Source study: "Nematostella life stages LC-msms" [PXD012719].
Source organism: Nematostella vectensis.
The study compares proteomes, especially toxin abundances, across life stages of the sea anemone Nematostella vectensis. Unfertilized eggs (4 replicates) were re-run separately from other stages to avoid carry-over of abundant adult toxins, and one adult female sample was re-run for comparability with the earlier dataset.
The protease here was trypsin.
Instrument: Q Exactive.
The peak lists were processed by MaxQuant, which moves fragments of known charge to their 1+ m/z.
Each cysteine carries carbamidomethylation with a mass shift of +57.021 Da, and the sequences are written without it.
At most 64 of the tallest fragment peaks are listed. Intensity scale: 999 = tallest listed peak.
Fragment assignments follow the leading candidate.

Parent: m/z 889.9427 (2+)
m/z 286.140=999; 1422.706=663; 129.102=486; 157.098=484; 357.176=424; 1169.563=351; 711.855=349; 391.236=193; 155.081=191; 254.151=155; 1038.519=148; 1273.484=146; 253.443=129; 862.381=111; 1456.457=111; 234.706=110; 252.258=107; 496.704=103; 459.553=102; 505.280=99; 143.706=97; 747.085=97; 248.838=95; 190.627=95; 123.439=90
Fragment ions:
| m/z | ion |
|---|---|
| 391.236 | y3+ |
| 505.280 | y4+ |
| 1038.519 | y9+ |
| 1169.563 | y10+ |
| 1422.706 | y13+ |
| 711.855 | y13++ |
| 157.098 | b1+ |
| 286.140 | b2+ |
| 357.176 | b3+ |
| 129.102 | a1+ |
| 155.081 | internal PG |
| 254.151 | internal PGV |
First choice: (carb)-LEAPGVMSAFDLNPFK [low]
Neutral mass: 1777.871 Da